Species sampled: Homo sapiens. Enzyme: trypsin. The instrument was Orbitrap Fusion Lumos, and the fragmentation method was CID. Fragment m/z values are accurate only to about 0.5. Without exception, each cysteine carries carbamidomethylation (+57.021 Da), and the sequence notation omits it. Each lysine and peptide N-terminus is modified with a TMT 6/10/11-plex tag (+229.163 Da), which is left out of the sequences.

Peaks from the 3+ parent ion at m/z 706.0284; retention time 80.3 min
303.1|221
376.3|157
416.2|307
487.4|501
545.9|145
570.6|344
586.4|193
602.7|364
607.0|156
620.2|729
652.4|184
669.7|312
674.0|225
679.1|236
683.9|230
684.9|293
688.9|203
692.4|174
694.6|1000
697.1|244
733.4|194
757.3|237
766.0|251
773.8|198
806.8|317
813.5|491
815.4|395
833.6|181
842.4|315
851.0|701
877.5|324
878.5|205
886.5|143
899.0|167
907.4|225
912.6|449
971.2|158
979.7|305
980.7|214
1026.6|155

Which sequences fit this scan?
YYTGVVNNNEM(ox)VALQR, probability 99%

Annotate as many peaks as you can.
y2 = 303.1, y3 = 416.2, y4 = 487.4, y5 = 586.4, y6 = 733.4, y9 2+ = 545.9, y10 2+ = 602.7, y11 2+ = 652.4, b5 = 813.5, b6 = 912.6, b7 = 1026.6, b10 2+ = 692.4, b11 2+ = 766.0, b12 2+ = 815.4, b13 2+ = 851.0, b14 2+ = 907.4

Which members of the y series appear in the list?
y2, y3, y4, y5, y6, y9, y10 and y11.